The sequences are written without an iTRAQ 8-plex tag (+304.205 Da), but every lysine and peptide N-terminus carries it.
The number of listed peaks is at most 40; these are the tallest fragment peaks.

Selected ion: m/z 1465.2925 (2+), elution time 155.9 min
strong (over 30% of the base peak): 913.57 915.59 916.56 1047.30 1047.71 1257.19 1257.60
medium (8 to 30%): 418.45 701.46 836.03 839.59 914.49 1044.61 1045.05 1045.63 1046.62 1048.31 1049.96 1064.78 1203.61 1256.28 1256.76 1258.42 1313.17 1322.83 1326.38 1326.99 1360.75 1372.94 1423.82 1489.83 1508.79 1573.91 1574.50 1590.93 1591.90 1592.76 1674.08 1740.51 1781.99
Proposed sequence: IPADVDPLTITSSLSSDGVLTVN[Deamidated]GPR
Probability: 50%
Neutral mass: 2928.570 Da
Fragment annotation: 915.59 [b6]; 913.57 [y9]; 916.56 [b6 isotope]; 914.49 [y9 isotope]; 1591.90 [y16 isotope]; 418.45 [b1]; 1590.93 [y16]; 1256.76 [y25++]; 701.46 [b4]; 1322.83 [b10-NH3]; 1489.83 [y15]; 1573.91 [y16-NH3]; 839.59 [y8-NH3]

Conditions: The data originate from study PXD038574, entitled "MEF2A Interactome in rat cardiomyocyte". The sample analysed here came from Rattus norvegicus. Sample details: strain: Sprague Dawley; material: primary neonatal cardiomyocytes; treatment: anti-Flag immunoprecipitation; medium: DMEM/F12 with 10% fetal bovine serum; mixed conditions: 3 Flag-MEF2A transfected and 3 non-transfected control IPs. Proteolytic enzyme: trypsin. The instrument was Orbitrap Fusion, and the fragmentation method was CID. Low-resolution MS/MS; allow 0.5 m/z on fragment masses.